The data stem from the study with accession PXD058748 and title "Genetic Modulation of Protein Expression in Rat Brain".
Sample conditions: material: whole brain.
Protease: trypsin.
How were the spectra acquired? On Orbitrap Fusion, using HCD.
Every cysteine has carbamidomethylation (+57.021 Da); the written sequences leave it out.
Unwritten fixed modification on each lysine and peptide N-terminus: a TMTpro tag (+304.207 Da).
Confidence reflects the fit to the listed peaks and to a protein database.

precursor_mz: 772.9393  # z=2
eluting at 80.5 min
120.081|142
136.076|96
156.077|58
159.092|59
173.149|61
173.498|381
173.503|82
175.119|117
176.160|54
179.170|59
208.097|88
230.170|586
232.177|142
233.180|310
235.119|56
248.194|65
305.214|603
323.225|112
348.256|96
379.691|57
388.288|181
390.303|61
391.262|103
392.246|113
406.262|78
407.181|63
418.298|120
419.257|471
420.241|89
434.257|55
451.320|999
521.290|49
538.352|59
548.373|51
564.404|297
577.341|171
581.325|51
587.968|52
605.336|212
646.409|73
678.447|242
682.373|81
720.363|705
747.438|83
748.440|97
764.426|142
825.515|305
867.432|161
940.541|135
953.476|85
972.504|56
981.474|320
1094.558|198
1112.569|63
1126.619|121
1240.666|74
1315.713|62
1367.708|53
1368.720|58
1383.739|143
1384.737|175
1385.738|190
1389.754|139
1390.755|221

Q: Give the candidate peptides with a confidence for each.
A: NWDFNLK [firm, 99%]

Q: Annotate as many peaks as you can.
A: 451.320 is y1, 720.363 is b3, 305.214 is whole tag, 419.257 is b1, 981.474 is b5, 825.515 is y4, 564.404 is y2, 678.447 is y3, 605.336 is b2, 1094.558 is b6, 577.341 is a2, 867.432 is b4, 120.081 is F immonium, 764.426 is precursor-NH3 2+, 940.541 is y5, 1126.619 is y6, 391.262 is a1, 953.476 is a5, 159.092 is W immonium

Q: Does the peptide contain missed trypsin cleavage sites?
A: There are none.

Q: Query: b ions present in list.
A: b1, b2, b3, b4, b5 and b6.